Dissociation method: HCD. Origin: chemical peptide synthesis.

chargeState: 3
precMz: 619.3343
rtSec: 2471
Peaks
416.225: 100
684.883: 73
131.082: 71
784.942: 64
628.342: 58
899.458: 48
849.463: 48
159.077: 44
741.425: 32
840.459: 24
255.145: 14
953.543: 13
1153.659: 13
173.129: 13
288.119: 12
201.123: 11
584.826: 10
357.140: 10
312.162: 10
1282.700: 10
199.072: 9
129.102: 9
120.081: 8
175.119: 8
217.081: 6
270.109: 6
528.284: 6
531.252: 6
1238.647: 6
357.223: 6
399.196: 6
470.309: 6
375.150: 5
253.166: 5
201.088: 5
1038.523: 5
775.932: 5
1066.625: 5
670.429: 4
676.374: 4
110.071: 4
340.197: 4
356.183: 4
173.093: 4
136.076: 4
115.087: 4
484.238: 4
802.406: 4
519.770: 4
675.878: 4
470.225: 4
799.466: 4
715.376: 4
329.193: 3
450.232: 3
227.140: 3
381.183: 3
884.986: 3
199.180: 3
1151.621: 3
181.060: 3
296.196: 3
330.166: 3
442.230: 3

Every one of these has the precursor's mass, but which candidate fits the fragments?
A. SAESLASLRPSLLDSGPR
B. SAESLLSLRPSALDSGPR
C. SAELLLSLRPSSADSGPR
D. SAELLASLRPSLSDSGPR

It is B, SAESLLSLRPSALDSGPR.

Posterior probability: 0.99
Peaks accounted for: a2 = 131.082; b2 = 159.077; int AE-CO = 173.093; int SL-CO = 173.129; y1 = 175.119; int ES-H2O = 199.072; int AE = 201.088; int SL = 201.123; int ES = 217.081; y2-NH3 = 255.145; b3-H2O = 270.109; b3 = 288.119; y3 = 329.193; int ESL = 330.166; b4-H2O = 357.140; int SLR = 357.223; b4 = 375.150; y4-NH3 = 399.196; y4 = 416.225; y9²⁺ = 450.232; b5-H2O = 470.225; int LSLR = 470.309; int PSALD = 484.238; y10-NH3²⁺ = 519.770; y10²⁺ = 528.284; y5 = 531.252; y11²⁺ = 584.826; y12²⁺ = 628.342; y13-H2O²⁺ = 675.878; y13-NH3²⁺ = 676.374; y13²⁺ = 684.883; y7 = 715.376; y14²⁺ = 741.425; y15-H2O²⁺ = 775.932; y15²⁺ = 784.942; y8 = 802.406; y16-H2O²⁺ = 840.459; y16²⁺ = 849.463; y17²⁺ = 884.986; y9 = 899.458; y10-NH3 = 1038.523; y11-NH3 = 1151.621; y12-NH3 = 1238.647